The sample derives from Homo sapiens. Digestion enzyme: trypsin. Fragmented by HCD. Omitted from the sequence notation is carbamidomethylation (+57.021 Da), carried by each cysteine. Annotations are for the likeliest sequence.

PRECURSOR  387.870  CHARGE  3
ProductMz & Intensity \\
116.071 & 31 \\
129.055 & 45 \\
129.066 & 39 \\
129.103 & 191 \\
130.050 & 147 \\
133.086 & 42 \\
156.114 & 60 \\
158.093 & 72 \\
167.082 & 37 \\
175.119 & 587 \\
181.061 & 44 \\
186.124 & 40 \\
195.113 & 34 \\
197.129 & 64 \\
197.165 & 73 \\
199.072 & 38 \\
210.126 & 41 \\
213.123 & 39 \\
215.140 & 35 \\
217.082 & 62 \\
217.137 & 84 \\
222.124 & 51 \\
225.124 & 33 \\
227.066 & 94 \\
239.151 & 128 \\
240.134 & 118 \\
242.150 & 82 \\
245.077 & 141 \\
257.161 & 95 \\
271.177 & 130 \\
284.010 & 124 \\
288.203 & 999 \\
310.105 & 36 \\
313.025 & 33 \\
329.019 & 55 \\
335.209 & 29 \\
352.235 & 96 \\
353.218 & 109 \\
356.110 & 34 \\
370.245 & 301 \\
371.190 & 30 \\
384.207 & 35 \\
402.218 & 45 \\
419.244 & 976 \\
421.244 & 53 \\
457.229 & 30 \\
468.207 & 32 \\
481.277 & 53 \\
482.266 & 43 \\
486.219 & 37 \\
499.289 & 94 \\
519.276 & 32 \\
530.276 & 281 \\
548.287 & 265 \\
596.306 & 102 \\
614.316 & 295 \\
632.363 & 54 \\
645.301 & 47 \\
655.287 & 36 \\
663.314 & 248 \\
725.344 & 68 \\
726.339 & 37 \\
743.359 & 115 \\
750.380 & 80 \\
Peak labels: 288.203 y2, 419.244 y3, 175.119 y1, 370.245 b3, 614.316 b5, 530.276 y4-18, 548.287 y4, 663.314 y5, 245.077 int Q(+0.98)D, 271.177 y2-17, 239.151 b2-18, 240.134 b2-17, 743.359 b6, 353.218 b3-17, 596.306 b5-18, 352.235 b3-18, 257.161 b2, 499.289 b4, 242.150 int QL, 158.093 y1-17, 725.344 b6-18, 217.082 int Q(+0.98)D-28, 481.277 b4-18, 645.301 y5-18, 402.218 y3-17, 482.266 b4-17, 210.126 y3(2+), 486.219 int QLQ(+0.98)D, 726.339 b6-17, 371.190 int QLQ(+0.98)
Suggested sequence: KQLQ(+0.98)DEMLR - 0.99
PTMs: deamidation on Q4
Calculated monoisotopic mass: 1160.5860 Da
Matched intensity: 75%
From protein: Prelamin-A/C (LMNA, P02545)
Residues: 181-189
Protein's organism: Homo sapiens
Measured neutral mass: 1160.588 Da
Order not fixed by the main ion series: K1-Q2